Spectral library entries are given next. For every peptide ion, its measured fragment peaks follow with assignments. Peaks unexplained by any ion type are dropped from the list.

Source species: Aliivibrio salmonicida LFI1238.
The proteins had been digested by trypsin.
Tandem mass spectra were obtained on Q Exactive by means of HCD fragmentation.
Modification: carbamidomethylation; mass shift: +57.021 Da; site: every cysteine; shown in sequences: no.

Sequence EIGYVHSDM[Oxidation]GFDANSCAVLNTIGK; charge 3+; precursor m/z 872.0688
1. 186.124 ... 13.6 (y2-H2O)
2. 187.071 ... 12.6 (int. DA)
3. 202.082 ... 15.3 (int. NS)
4. 204.134 ... 65.1 (y2)
5. 213.160 ... 9.6 (int. VL)
6. 215.139 ... 100.0 (a2)
7. 216.098 ... 15.7 (int. NT)
8. 225.123 ... 16.9 (b2-H2O)
9. 228.134 ... 10.6 (int. LN)
10. 243.134 ... 19.5 (b2)
11. 263.103 ... 9.8 (int. FD)
12. 311.171 ... 18.6 (int. LNT-H2O)
13. 317.219 ... 26.9 (y3)
14. 319.107 ... 12.0 (int. SCA)
15. 329.182 ... 16.6 (int. LNT)
16. 331.143 ... 12.8 (int. CAV)
17. 418.266 ... 29.8 (y4)
18. 445.208 ... 13.8 (b4-H2O)
19. 514.300 ... 11.9 (y5-H2O)
20. 532.309 ... 56.4 (y5)
21. 645.393 ... 77.4 (y6)
22. 681.336 ... 10.1 (b6-H2O)
23. 744.461 ... 48.2 (y7)
24. 815.498 ... 50.8 (y8)
25. 883.396 ... 15.2 (b8-H2O)
26. 975.529 ... 35.3 (y9)
27. 1030.431 ... 13.1 (b9-H2O)
28. 1062.562 ... 30.1 (y10)
29. 1087.451 ... 31.5 (b10-H2O)
30. 1159.581 ... 9.6 (y11-NH3)
31. 1176.608 ... 17.4 (y11)
32. 1252.533 ... 9.6 (b11)
33. 1349.543 ... 15.1 (b12-H2O)
34. 1367.558 ... 14.0 (b12)
35. 1438.590 ... 9.7 (b13)
Conf.: very strong, 99%

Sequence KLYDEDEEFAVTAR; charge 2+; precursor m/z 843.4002
1. 136.076 ... 95.0 (imm. Y)
2. 175.119 ... 34.6 (y1)
3. 201.123 ... 20.4 (int. VT)
4. 224.175 ... 25.1 (b2-H2O)
5. 242.186 ... 31.5 (b2)
6. 347.204 ... 34.5 (y3)
7. 387.239 ... 16.8 (b3-H2O)
8. 405.250 ... 26.3 (b3)
9. 517.309 ... 30.2 (y5)
10. 520.277 ... 23.9 (b4)
11. 664.376 ... 40.0 (y6)
12. 793.419 ... 34.0 (y7)
13. 922.462 ... 43.7 (y8)
14. 1037.489 ... 41.9 (y9)
15. 1166.531 ... 56.4 (y10)
16. 1281.559 ... 68.5 (y11)
17. 1444.621 ... 100.0 (y12)
18. 1557.706 ... 42.3 (y13)
Conf.: strong, 90%

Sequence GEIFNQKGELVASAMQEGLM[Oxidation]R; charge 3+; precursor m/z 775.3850
1. 171.113 ... 25.3 (int. VA)
2. 175.119 ... 64.4 (y1)
3. 187.071 ... 59.9 (b2)
4. 215.139 ... 17.6 (int. EI-CO)
5. 243.109 ... 16.7 (int. NQ)
6. 243.134 ... 17.5 (int. EI)
7. 258.108 ... 21.6 (int. QE)
8. 260.106 ... 23.5 (int. MQ)
9. 300.155 ... 70.8 (b3)
10. 322.155 ... 18.8 (y2)
11. 428.262 ... 74.8 (y4-CH4SO)
12. 492.260 ... 85.1 (y4)
13. 557.305 ... 55.3 (y5-CH4SO)
14. 558.788 ... 20.0 (b10 2+)
15. 621.303 ... 71.3 (y5)
16. 685.362 ... 68.6 (y6-CH4SO)
17. 732.335 ... 19.4 (y6-NH3)
18. 749.361 ... 74.8 (y6)
19. 816.403 ... 100.0 (y7-CH4SO)
20. 880.401 ... 76.1 (y7)
21. 887.440 ... 49.9 (y8-CH4SO)
22. 951.438 ... 36.7 (y8)
23. 974.472 ... 80.8 (y9-CH4SO)
24. 1003.485 ... 54.8 (b9)
25. 1038.470 ... 54.3 (y9)
26. 1045.509 ... 68.9 (y10-CH4SO)
27. 1109.508 ... 51.7 (y10)
28. 1116.569 ... 59.0 (b10)
Conf.: very strong, 99%

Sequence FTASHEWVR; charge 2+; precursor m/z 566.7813
1. 84.045 ... 6.0 (imm. E-H2O)
2. 110.072 ... 25.3 (imm. H)
3. 120.081 ... 100.0 (imm. F)
4. 145.097 ... 9.0 (int. TA-CO)
5. 173.092 ... 6.4 (int. TA)
6. 175.119 ... 33.4 (y1)
7. 221.128 ... 48.8 (a2)
8. 225.098 ... 10.0 (int. SH)
9. 231.113 ... 37.3 (b2-H2O)
10. 249.123 ... 17.3 (b2)
11. 274.187 ... 7.5 (y2)
12. 302.150 ... 12.7 (b3-H2O)
13. 363.687 ... 32.3 (y5 2+)
14. 407.204 ... 18.1 (y6 2+)
15. 442.722 ... 21.0 (y7 2+)
16. 460.266 ... 18.9 (y3)
17. 484.240 ... 6.8 (y8-H2O 2+)
18. 493.246 ... 21.0 (y8 2+)
19. 557.775 ... 5.4 (precursor-H2O 2+)
20. 589.309 ... 24.0 (y4)
21. 726.368 ... 17.0 (y5)
22. 813.400 ... 18.9 (y6)
23. 884.436 ... 26.2 (y7)
Conf.: very strong, 99%

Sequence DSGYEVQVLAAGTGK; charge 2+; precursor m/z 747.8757
1. 129.102 ... 46.6 (y1-H2O)
2. 130.086 ... 12.8 (y1-NH3)
3. 136.076 ... 100.0 (imm. Y)
4. 147.113 ... 16.1 (y1)
5. 185.056 ... 15.8 (b2-H2O)
6. 187.108 ... 21.3 (y2-NH3)
7. 193.097 ... 26.9 (int. GY-CO)
8. 203.066 ... 8.9 (b2)
9. 204.135 ... 16.3 (y2)
10. 221.092 ... 12.5 (int. GY)
11. 228.134 ... 12.8 (int. VQ)
12. 242.077 ... 32.0 (b3-H2O)
13. 260.087 ... 18.4 (b3)
14. 293.113 ... 14.5 (int. YE)
15. 362.203 ... 23.7 (y4)
16. 433.240 ... 25.2 (y5)
17. 504.277 ... 28.7 (y6)
18. 552.193 ... 9.5 (b5)
19. 617.362 ... 26.4 (y7)
20. 716.429 ... 17.2 (y8)
21. 827.466 ... 10.7 (y9-NH3)
22. 844.488 ... 18.8 (y9)
23. 943.558 ... 23.1 (y10)
24. 1072.601 ... 15.1 (y11)
Conf.: very strong, 99%